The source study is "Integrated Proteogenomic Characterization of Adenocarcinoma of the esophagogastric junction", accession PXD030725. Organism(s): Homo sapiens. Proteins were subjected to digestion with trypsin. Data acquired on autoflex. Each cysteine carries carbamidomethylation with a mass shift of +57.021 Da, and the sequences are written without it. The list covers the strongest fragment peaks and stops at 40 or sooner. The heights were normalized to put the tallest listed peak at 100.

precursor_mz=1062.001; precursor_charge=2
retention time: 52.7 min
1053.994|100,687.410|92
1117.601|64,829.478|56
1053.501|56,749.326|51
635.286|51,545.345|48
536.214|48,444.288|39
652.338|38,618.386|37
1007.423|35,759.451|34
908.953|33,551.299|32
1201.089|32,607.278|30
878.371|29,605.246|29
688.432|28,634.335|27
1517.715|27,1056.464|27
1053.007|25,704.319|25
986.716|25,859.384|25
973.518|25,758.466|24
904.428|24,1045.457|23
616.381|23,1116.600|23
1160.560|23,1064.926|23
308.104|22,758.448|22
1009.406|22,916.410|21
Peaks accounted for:
ion	m/z
y4	444.288
y5 +T	545.345
y6 +A	616.381
y7 +A	687.410
y8 +A	758.448
y9 +A	829.478
y12 +GTE	1116.600
b2 +CF	308.104
b4 +VE	536.214
b5 +V	635.286
b6 +N	749.326
b7 +E	878.371
b8 +E	1007.423
precursor-H2O 2+	1053.007
precursor-NH3 2+	1053.501
precursor-NH3 2+ M+1	1053.994
Likeliest peptide: CFVEVNEEGTEAAAATAVVR (99%)
Bond coverage: 12 of 19; Protein match: Serpin B8 (SERPINB8, P50452); Taxon: Homo sapiens; Precursor neutral mass: 2121.987 Da